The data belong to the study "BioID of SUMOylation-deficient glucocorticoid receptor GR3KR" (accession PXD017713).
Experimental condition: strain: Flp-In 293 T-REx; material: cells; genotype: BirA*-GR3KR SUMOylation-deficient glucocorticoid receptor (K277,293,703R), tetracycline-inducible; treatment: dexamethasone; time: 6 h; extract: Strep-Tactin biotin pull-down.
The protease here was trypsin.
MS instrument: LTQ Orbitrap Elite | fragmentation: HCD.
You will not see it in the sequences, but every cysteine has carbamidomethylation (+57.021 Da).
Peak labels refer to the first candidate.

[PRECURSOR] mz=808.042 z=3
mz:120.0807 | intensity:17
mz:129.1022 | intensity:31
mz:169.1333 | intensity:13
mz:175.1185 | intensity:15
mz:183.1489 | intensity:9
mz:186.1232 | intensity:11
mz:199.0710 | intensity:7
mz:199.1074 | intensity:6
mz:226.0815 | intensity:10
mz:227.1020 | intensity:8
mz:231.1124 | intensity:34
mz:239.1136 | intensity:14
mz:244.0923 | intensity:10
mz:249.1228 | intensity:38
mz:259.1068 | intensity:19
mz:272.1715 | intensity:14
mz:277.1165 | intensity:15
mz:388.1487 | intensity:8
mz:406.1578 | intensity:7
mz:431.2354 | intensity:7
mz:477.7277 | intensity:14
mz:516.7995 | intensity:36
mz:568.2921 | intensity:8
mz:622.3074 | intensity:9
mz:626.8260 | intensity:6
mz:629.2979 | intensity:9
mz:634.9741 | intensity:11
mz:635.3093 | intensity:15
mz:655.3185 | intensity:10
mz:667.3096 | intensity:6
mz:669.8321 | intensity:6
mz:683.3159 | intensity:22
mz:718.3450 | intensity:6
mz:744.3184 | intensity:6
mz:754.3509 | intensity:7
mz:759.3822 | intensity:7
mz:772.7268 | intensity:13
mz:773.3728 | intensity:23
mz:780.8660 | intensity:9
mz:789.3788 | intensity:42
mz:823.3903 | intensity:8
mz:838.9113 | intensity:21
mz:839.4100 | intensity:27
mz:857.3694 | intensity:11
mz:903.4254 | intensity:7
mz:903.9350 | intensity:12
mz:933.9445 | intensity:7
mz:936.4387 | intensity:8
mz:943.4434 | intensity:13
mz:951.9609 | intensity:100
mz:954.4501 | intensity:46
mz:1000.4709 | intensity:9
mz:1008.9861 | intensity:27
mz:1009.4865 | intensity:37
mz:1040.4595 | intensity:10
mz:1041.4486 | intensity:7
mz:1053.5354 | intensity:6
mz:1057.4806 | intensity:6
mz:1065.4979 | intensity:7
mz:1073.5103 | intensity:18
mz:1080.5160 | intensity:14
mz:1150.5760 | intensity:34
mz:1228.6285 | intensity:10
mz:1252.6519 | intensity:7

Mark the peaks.
y15 2+ 951.9609
y12 2+ 789.3788
a2 249.1228
y16 2+ 13C 1009.4865
y13 2+ 13C 839.4100
y16 2+ 1008.9861
y13 2+ 838.9113
b2-H2O 259.1068
y17 2+ 1073.5103
imm(F) 120.0807
y1 175.1185
b2 277.1165
y8 1080.5160
y15-NH3 2+ 943.4434
y14 2+ 13C 903.9350
y16-NH3 2+ 1000.4709
y12-NH3 2+ 780.8660
y4 568.2921
b3-H2O 388.1487
b3 406.1578
y3 431.2354
y14 2+ 903.4254
int. PREDQQ 754.3509

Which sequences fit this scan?
EFENPEVPREDQQQQHQQR - 0.99

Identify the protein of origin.
Double-strand-break repair protein rad21 homolog (RAD21, O60216), residues 419 to 437.